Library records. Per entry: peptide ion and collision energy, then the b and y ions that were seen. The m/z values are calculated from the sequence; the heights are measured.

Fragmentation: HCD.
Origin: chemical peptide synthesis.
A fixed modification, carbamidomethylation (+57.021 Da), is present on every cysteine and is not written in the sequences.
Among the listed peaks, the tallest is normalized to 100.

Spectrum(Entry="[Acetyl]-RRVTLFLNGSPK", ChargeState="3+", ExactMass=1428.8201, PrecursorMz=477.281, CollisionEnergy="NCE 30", peaks={147.113: (12, "y1"), 178.114: (2, "b2++"), 244.166: (62, "y2"), 278.172: (2, "b4++"), 331.198: (3, "y3"), 334.714: (1, "b5++"), 388.219: (3, "y4"), 408.248: (9, "b6++"), 464.790: (13, "b7++"), 502.262: (7, "y5"), 521.811: (15, "b8++"), 538.311: (6, "y10++"), 550.322: (42, "b9++"), 593.838: (100, "b10++"), 615.346: (7, "y6"), 616.362: (3, "y11++"), 642.365: (5, "b11++"), 762.414: (3, "y7")})

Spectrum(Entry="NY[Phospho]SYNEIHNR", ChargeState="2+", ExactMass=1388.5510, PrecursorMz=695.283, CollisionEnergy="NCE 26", peaks={175.119: (12, "y1"), 289.162: (43, "y2"), 358.080: (99, "b2"), 391.699: (2, "y6++"), 426.221: (79, "y3"), 445.112: (26, "b3"), 516.747: (26, "y8++"), 539.305: (43, "y4"), 608.175: (9, "b4"), 638.261: (45, "y9++"), 668.347: (38, "y5"), 722.218: (11, "b5"), 782.390: (55, "y6"), 851.261: (23, "b6"), 945.454: (44, "y7"), 964.345: (14, "b7"), 1032.486: (100, "y8"), 1101.404: (24, "b8"), 1215.447: (8, "b9")})

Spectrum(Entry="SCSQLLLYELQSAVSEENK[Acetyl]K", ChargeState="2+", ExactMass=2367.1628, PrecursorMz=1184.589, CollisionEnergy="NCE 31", peaks={248.070: (29, "b2"), 317.218: (25, "y2"), 431.261: (25, "y3"), 463.161: (29, "b4"), 560.304: (33, "y4"), 576.245: (49, "b5"), 689.346: (55, "y5"), 776.378: (100, "y6"), 802.413: (24, "b7"), 875.447: (40, "y7"), 946.484: (24, "y8"), 1033.516: (71, "y9"), 1094.519: (6, "b9"), 1161.575: (31, "y10"), 1274.659: (41, "y11"), 1403.701: (45, "y12"), 1566.765: (67, "y13"), 1679.849: (39, "y14"), 1792.933: (8, "y15")})